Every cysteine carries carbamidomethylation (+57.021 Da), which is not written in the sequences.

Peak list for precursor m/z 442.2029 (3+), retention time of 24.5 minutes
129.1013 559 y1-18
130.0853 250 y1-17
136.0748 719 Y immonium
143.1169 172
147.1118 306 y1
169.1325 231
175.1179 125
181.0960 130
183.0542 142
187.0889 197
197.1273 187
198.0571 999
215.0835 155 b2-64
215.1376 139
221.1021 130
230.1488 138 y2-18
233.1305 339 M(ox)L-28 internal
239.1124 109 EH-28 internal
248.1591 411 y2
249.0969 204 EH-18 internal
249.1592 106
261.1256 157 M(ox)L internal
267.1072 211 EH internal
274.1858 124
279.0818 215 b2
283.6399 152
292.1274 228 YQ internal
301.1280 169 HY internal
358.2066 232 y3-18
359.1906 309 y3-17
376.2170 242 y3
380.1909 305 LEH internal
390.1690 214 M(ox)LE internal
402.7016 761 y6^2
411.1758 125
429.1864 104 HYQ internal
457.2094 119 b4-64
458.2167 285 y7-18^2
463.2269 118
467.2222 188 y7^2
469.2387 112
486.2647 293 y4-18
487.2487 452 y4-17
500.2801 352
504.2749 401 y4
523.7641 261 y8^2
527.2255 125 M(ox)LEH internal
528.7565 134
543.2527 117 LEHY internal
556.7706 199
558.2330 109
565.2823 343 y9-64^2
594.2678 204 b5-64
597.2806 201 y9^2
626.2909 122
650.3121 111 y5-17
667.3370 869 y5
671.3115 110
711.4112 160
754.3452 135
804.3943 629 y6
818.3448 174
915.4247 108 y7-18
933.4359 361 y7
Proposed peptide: MM(ox)LEHYQQTK
How sure: 0.60
Lower-ranked matches: M(ox)MLEHYQQTK (prob. 0.40)
Too few site-determining ions to place the modification firmly.
Precursor neutral mass: 1323.587 Da

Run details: Peptides were produced with trypsin as the protease. Instrument = Orbitrap Fusion Lumos; fragmentation = HCD.